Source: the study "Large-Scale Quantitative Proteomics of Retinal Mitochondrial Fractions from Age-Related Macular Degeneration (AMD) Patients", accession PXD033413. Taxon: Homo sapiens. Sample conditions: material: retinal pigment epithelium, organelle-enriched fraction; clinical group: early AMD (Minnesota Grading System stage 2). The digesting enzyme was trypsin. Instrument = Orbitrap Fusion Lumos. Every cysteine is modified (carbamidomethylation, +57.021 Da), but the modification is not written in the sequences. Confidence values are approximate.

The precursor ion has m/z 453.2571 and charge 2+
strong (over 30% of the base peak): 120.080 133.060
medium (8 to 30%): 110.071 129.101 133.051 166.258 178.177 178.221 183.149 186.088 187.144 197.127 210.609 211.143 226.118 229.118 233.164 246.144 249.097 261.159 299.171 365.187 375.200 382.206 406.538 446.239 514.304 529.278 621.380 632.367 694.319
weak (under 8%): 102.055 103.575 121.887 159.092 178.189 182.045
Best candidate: FLNALTLN
How sure: 0.98
Also possible: none
Mods: none; Calculated mass: 904.5018 Da; Mass error: -2.4 ppm; Intensity explained: 47%; Cleavages seen: 5 of 7; Protein: 3-hydroxyisobutyryl-CoA hydrolase, mitochondrial (HIBCH, Q6NVY1); Organism: Homo sapiens; Neutral mass: 904.500 Da
Annotation: 133.06 = y1; 246.14 = y2; 261.16 = b2; 375.20 = b3; 446.24 = b4; 229.12 = y2-NH3; 233.16 = a2; 186.09 = int NA; 299.17 = int LNA; 120.08 = immonium F